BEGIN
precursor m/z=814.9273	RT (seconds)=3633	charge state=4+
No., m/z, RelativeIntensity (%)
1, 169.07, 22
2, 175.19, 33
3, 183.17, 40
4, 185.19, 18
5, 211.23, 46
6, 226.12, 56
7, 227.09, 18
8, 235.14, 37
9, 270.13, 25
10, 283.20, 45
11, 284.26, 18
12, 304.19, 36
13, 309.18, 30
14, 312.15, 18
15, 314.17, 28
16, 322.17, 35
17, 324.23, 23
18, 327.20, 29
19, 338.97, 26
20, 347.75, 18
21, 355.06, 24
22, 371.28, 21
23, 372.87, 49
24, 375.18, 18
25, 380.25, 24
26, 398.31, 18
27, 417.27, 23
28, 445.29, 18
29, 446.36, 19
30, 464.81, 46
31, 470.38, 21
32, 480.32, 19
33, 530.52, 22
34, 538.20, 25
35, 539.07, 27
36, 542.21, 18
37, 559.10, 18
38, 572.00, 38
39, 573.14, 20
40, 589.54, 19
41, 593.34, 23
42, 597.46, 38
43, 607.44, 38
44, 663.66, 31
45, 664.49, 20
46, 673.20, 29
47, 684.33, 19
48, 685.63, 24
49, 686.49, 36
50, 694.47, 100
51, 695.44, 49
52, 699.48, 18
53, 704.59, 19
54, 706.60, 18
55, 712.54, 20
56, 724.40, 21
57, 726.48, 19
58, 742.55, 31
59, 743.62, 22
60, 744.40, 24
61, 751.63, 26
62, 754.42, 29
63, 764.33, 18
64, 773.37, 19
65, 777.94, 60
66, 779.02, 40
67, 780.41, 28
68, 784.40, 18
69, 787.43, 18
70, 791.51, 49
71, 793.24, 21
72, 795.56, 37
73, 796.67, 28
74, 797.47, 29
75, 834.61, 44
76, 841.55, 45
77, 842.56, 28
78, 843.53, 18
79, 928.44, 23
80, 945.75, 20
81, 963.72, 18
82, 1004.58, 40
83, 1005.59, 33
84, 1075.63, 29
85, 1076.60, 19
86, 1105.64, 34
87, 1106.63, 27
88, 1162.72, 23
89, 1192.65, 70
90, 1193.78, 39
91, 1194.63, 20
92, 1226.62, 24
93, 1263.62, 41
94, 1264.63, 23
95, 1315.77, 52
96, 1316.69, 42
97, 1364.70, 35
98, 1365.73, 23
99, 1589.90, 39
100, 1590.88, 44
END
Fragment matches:
175.19  y1
597.46  y5
694.47  y6
347.75  y6(2+)
841.55  y7
1004.58  y8
1105.64  y9
1192.65  y10
1263.62  y11
1364.70  y12
1589.90  y14
795.56  y14(2+)
185.19  b2
322.17  b3
607.44  b6
791.51  b8
928.44  b9
464.81  b9(2+)
1075.63  b10
673.20  b13(2+)
777.94  b15(2+)
834.61  b16(2+)
773.37  b8-18
304.19  b6(2+) or b3-18
695.44  y6 iso1
842.56  y7 iso1
1106.63  y9 iso1
1193.78  y10 iso1
1264.63  y11 iso1
1365.73  y12 iso1
1590.88  y14 iso1
Suggested sequence: SPHPTSALHFPATPILPQTASTYFPHTAIR
Estimated confidence: very high, 99%
Other possibilities: none
Mods: none
Elemental formula: C151H226N40O41
Calculated mass: 3255.6829 Da
Precursor mass error: -0.9 ppm
Organism: Mus musculus
Measured neutral mass: 3255.680 Da
Order taken from the database: S1-P2, P4-S6, A7-L8, P11-T13, P14-I15, P17-Q18, H26-I29

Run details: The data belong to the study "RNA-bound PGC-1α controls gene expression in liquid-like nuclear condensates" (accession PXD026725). The sample was sourced from Mus musculus. Digestion was done with trypsin. Fragment m/z values are accurate only to about 0.5.